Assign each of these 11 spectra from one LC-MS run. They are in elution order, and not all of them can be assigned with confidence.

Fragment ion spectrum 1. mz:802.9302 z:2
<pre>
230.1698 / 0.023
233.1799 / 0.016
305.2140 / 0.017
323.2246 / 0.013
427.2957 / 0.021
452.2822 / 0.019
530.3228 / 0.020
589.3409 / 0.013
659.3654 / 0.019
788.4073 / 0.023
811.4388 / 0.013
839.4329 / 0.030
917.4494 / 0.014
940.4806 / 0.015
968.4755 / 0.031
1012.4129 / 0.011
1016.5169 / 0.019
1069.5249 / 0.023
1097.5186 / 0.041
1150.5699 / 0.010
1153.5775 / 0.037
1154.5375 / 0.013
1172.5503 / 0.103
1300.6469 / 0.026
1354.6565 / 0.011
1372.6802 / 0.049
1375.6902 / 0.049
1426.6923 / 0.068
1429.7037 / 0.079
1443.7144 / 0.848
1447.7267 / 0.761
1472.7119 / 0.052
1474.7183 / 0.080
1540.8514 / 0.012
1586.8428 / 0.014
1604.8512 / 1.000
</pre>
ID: (tmtpro)-FHVEEEGK(tmtpro) + a sodium ion in place of a proton (+21.982 Da) (site open)
Reliability: 0.40
Not ruled out: none of these (0.60)
Assignments:
788.4073,y4
917.4494,y5
1016.5169,y6
1153.5775,y7
452.2822,b1
589.3409,b2
968.4755,b5
1097.5186,b6
1154.5375,b7
940.4806,a5
1069.5249,a6
1604.8512,parent
305.2140,tag ion

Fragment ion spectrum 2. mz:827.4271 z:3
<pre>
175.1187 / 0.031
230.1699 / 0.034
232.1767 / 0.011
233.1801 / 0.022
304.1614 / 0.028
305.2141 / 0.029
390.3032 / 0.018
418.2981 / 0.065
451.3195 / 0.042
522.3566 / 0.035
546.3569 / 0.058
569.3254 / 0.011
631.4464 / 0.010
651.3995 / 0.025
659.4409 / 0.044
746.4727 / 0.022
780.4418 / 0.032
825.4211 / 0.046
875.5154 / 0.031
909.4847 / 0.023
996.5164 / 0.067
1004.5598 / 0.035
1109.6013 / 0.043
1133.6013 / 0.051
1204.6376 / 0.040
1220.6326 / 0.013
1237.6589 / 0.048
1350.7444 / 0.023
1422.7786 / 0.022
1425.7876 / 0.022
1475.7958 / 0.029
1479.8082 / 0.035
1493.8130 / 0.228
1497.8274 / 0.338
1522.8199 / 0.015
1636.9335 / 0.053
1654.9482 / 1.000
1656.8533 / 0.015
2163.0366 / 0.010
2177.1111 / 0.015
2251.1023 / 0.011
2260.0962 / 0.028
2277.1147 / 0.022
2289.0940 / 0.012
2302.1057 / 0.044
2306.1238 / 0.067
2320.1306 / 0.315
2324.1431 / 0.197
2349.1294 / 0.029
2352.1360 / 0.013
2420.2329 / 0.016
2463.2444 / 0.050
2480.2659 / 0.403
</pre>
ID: (tmtpro)-K(tmtpro)FEEFQTDLAAHEER with a sodium ion in place of a proton (+21.982 Da); the site is not settled
Reliability: 0.40
Not ruled out: none of these (0.60)
Assignments:
175.1187,y1
304.1614,y2
825.4211,y7
2177.1111,b13
1522.8199,b7-H2O
2480.2659,parent
305.2141,tag ion

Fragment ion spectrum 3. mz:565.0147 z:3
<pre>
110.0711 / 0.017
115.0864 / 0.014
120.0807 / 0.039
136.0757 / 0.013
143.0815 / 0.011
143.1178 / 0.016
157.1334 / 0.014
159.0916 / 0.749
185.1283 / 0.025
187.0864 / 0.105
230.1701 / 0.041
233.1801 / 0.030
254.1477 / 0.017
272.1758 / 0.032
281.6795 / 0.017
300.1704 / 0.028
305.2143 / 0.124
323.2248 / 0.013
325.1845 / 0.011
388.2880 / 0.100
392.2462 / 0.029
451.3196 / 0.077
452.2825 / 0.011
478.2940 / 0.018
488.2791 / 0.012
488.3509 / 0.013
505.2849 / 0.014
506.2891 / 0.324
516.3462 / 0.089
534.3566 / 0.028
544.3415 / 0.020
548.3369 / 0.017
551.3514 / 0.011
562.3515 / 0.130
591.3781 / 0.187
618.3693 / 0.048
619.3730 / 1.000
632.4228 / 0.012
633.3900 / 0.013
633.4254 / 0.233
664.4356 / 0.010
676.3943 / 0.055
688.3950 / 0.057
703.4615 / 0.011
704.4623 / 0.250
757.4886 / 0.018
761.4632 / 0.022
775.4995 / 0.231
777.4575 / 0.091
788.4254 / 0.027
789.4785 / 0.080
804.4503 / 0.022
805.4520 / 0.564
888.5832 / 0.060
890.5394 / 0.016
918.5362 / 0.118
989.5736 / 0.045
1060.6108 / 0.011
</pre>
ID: (tmtpro)-SNIWLAAVT(-h2o)K(tmtpro)
Reliability: 0.90
Assignments:
451.3196,y1
534.3566,y2
633.4254,y3
704.4623,y4
775.4995,y5
888.5832,y6
392.2462,b1
506.2891,b2
619.3730,b3
805.4520,b4
918.5362,b5
989.5736,b6
1060.6108,b7
516.3462,y2-H2O
757.4886,y5-H2O
488.2791,b2-H2O
788.4254,b4-NH3
478.2940,a2
591.3781,a3
777.4575,a4
890.5394,a5
115.0864,internal-AA-CO
143.0815,internal-AA
157.1334,internal-LA-CO
185.1283,internal-LA
254.1477,internal-AVT(-h2o)
272.1758,internal-IW-CO
300.1704,internal-IW
325.1845,internal-AAVT(-h2o)
159.0916,imm. W
305.2143,tag ion

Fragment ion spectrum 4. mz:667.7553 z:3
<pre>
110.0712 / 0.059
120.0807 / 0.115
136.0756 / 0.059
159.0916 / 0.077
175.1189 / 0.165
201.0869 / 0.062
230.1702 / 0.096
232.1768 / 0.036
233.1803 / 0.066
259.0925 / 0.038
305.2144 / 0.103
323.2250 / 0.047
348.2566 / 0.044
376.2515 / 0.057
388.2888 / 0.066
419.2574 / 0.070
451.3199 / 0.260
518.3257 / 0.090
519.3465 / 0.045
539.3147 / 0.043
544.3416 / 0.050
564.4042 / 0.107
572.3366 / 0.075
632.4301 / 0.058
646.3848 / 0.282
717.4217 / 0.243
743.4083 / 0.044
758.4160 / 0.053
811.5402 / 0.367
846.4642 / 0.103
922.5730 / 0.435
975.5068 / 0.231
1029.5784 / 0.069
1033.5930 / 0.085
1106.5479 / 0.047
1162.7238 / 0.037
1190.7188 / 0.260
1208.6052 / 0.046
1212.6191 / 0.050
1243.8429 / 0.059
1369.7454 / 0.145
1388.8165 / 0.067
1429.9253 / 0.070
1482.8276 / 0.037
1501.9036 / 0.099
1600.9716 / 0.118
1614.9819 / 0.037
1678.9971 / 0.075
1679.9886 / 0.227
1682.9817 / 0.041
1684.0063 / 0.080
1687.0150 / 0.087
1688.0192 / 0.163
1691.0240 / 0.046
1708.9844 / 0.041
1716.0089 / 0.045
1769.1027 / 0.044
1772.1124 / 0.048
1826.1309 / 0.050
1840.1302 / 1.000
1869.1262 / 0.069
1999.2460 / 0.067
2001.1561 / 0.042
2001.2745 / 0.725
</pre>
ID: (tmtpro)-D(-h2o)GIWK(tmtpro)PTLVILR
Reliability: 0.85
Not ruled out: none of these (0.15)
Assignments:
175.1189,y1
811.5402,y7
1243.8429,y8
1429.9253,y9
572.3366,b3
758.4160,b4
1190.7188,b5
1388.8165,b7
1501.9036,b8
1600.9716,b9
544.3416,a3
1162.7238,a5
159.0916,imm. W
305.2144,tag ion

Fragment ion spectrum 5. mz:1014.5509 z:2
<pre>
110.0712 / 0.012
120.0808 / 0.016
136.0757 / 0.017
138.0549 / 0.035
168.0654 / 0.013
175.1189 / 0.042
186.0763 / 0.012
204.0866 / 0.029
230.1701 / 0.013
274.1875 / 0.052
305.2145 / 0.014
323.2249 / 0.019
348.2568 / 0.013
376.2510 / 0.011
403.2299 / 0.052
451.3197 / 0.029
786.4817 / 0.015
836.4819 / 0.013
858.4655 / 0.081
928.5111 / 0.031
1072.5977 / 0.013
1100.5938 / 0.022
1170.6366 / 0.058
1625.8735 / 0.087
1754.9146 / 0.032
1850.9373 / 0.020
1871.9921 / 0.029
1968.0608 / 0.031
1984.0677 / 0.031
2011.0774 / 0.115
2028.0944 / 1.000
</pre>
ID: (tmtpro)-AVFVDLEPTVIDEVR with a sodium ion in place of a proton (+21.982 Da) (unlocalised)
Reliability: 0.40
Not ruled out: none of these (0.60)
Assignments:
175.1189,y1
274.1875,y2
403.2299,y3
928.5111,y8
1170.6366,y10
376.2510,b1
858.4655,b5
1100.5938,b7
1625.8735,b12
1754.9146,b13
348.2568,a1
1072.5977,a7
2028.0944,parent
120.0808,imm. F
305.2145,tag ion

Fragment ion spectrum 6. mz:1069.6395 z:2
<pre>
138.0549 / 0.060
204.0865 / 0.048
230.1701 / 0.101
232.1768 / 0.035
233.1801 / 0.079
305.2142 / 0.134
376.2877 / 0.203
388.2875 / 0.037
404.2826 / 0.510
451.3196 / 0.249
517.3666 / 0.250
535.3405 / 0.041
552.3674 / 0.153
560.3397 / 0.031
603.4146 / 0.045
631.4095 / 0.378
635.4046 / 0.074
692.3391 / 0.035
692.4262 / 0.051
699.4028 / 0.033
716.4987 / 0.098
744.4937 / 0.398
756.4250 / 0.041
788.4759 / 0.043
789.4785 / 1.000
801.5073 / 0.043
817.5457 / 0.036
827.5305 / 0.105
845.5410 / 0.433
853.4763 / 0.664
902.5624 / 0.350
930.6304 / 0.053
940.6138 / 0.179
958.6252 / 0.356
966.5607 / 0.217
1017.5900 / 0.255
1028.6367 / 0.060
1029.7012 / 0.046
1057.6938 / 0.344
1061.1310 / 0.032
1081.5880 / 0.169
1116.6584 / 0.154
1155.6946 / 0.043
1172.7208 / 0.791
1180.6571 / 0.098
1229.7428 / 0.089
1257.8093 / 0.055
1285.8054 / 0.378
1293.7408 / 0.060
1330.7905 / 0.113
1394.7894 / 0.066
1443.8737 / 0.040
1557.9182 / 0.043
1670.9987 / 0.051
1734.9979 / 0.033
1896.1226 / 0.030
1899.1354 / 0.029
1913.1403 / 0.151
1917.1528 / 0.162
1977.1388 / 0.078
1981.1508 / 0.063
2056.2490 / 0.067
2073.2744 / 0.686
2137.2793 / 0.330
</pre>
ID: (tmtpro)-VLNLTLVDLPGM(ox)TK(tmtpro)
Reliability: 0.99
Assignments:
451.3196,y1
552.3674,y2
699.4028,y3
756.4250,y4
853.4763,y5
966.5607,y6
1081.5880,y7
1180.6571,y8
1293.7408,y9
1394.7894,y10
1734.9979,y13
404.2826,b1
517.3666,b2
631.4095,b3
744.4937,b4
845.5410,b5
958.6252,b6
1057.6938,b7
1172.7208,b8
1285.8054,b9
535.3405,y2-NH3
635.4046,y3-CH4SO
692.4262,y4-CH4SO
789.4785,y5-CH4SO
902.5624,y6-CH4SO
1017.5900,y7-CH4SO
1116.6584,y8-CH4SO
1229.7428,y9-CH4SO
1330.7905,y10-CH4SO
1443.8737,y11-CH4SO
1557.9182,y12-CH4SO
1670.9987,y13-CH4SO
827.5305,b5-H2O
940.6138,b6-H2O
1155.6946,b8-NH3
376.2877,a1
603.4146,a3
716.4987,a4
817.5457,a5
930.6304,a6
1029.7012,a7
1257.8093,a9
1061.1310,parent-NH3^2
305.2142,tag ion

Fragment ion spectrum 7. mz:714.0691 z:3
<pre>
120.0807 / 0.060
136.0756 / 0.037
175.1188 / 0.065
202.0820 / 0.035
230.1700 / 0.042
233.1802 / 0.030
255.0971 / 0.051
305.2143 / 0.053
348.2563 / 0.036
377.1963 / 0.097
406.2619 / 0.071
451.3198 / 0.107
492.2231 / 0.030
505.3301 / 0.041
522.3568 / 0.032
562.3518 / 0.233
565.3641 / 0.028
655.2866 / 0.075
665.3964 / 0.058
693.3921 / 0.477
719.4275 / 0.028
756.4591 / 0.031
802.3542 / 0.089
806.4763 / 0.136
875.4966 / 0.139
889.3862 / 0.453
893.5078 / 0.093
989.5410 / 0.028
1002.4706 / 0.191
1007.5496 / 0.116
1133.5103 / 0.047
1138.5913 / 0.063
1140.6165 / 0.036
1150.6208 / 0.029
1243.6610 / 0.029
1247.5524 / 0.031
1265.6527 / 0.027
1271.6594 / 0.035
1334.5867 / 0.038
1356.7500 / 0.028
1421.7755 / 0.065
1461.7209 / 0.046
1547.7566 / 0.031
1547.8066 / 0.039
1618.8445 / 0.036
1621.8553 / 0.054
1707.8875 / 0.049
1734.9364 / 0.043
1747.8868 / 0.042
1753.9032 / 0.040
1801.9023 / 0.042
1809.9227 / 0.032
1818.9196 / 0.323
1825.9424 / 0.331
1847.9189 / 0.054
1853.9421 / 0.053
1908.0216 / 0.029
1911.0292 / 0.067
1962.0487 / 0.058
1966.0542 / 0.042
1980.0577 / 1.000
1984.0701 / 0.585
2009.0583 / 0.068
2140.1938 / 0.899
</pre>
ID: unassigned

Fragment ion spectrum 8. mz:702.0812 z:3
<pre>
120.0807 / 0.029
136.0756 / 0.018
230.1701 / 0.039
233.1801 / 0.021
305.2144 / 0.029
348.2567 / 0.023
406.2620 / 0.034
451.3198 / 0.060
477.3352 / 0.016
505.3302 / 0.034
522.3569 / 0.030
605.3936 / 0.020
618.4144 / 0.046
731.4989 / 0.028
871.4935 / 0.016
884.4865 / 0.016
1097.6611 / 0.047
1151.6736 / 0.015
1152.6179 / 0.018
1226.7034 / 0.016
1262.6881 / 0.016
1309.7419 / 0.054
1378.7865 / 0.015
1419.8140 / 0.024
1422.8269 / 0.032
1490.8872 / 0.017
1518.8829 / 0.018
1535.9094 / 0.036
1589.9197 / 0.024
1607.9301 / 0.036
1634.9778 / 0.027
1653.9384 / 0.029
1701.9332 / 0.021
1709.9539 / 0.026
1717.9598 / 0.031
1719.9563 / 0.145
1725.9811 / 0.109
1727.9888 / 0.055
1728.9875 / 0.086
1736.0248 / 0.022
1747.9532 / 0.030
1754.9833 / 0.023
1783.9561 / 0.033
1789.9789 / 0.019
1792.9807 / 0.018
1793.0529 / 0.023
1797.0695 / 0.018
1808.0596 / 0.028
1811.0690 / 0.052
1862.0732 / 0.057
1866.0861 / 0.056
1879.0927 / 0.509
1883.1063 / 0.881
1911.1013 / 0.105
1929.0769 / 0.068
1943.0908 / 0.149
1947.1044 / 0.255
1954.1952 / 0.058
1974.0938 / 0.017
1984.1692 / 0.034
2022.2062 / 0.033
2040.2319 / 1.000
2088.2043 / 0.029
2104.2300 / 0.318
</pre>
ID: no confident match

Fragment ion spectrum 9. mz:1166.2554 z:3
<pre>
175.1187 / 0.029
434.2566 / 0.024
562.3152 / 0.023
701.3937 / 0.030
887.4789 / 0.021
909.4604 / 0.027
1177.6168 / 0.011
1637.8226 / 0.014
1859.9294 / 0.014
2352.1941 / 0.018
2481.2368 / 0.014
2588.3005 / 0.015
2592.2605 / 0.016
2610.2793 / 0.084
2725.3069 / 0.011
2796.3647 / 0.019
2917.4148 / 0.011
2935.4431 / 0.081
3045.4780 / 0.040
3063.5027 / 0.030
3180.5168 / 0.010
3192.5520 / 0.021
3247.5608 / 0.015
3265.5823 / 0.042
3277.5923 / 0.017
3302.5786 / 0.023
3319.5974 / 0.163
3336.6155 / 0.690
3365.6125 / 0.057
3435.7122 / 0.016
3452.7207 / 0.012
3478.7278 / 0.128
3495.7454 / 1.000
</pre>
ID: (tmtpro)-EQPLDEEMK(tmtpro)EAFQNAYLELGGLGER + a sodium ion in place of a proton (+21.982 Da) (site open)
Reliability: 0.40
Not ruled out: none of these (0.60)
Assignments:
175.1187,y1
701.3937,y7
1177.6168,y11
1637.8226,y15
2352.1941,y18
2481.2368,y19
2610.2793,y20
2725.3069,y21
2935.4431,y23
3063.5027,y24
434.2566,b1
562.3152,b2
887.4789,b5
1859.9294,b10
2796.3647,b18
2592.2605,y20-H2O
2917.4148,y23-H2O
3045.4780,y24-H2O

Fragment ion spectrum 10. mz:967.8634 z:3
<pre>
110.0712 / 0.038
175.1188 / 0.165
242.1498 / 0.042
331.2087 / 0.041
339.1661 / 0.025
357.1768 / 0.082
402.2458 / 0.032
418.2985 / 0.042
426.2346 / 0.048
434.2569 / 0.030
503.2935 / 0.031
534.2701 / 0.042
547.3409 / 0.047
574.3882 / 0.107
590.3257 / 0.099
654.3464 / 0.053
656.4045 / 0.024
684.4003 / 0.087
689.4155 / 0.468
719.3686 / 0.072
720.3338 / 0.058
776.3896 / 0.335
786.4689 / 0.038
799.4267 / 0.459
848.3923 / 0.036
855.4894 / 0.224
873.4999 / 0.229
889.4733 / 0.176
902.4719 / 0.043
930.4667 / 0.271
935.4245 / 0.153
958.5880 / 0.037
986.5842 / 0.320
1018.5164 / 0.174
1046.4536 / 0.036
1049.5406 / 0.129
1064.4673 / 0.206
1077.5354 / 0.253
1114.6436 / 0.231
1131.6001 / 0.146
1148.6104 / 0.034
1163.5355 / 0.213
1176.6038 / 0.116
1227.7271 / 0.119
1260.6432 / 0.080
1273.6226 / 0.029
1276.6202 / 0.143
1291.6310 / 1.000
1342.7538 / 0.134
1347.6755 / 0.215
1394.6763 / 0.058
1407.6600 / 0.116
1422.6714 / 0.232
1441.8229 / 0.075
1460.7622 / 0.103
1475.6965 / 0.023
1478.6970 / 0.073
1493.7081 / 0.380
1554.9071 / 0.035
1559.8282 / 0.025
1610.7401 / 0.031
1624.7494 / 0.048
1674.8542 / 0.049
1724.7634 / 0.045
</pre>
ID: (tmtpro)-LGVDPSLQIDVLSELELGESTAGVR
Reliability: 0.99
Assignments:
175.1188,y1
331.2087,y3
402.2458,y4
503.2935,y5
590.3257,y6
719.3686,y7
776.3896,y8
889.4733,y9
1018.5164,y10
1131.6001,y11
1260.6432,y12
1347.6755,y13
1460.7622,y14
1559.8282,y15
1674.8542,y16
418.2985,b1
574.3882,b3
689.4155,b4
786.4689,b5
873.4999,b6
986.5842,b7
1114.6436,b8
1227.7271,b9
1342.7538,b10
1441.8229,b11
1554.9071,b12
855.4894,b6-H2O
958.5880,a7
242.1498,internal-LQ
357.1768,internal-QID
426.2346,internal-PSLQ
654.3464,internal-PSLQID

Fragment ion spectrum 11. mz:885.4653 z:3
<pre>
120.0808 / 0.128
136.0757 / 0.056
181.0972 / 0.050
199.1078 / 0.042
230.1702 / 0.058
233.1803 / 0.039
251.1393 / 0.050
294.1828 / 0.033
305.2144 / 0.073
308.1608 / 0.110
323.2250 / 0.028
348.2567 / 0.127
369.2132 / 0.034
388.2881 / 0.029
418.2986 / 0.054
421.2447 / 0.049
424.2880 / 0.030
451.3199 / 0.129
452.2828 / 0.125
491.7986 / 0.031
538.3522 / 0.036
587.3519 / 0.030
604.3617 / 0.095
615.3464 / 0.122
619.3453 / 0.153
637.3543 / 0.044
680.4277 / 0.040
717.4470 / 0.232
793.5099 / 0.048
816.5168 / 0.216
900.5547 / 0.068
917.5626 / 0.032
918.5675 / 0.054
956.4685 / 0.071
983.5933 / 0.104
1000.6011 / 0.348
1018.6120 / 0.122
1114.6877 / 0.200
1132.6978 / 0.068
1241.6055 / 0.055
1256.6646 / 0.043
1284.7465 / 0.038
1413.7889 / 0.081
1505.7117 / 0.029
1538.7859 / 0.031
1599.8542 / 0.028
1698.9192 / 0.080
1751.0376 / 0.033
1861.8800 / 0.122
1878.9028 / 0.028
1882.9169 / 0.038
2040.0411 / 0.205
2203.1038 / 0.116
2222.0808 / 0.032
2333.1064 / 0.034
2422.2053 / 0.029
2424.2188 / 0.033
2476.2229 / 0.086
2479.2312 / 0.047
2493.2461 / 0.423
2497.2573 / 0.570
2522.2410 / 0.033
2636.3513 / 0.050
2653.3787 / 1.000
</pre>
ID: (tmtpro)-FYPEDVADELIQDITQK(tmtpro) with a sodium ion in place of a proton (+21.982 Da) (unlocalised)
Reliability: 0.90
Assignments:
451.3199,y1
680.4277,y3
793.5099,y4
1284.7465,y8
1413.7889,y9
1599.8542,y11
1698.9192,y12
2040.0411,y15
2203.1038,y16
452.2828,b1
615.3464,b2
956.4685,b5
1241.6055,b8
1861.8800,b13
424.2880,a1
587.3519,a2
120.0808,imm. F
136.0757,imm. Y
305.2144,tag ion

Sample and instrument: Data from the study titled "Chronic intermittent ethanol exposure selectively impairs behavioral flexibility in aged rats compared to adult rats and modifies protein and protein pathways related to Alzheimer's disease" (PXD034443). The sample under study is from Rattus norvegicus. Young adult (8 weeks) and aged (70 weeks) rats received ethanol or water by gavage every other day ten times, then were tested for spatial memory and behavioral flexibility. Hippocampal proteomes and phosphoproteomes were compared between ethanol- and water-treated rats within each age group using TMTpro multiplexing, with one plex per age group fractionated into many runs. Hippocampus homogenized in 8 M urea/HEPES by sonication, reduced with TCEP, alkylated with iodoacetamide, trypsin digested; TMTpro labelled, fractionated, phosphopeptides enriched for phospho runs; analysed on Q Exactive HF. Sample details: material: hippocampus; time: aged (70 weeks old at start); tmt mix: ethanol gavage and water gavage rats; fraction: 22. Protease for the digest: trypsin. These spectra were measured on Q Exactive HF.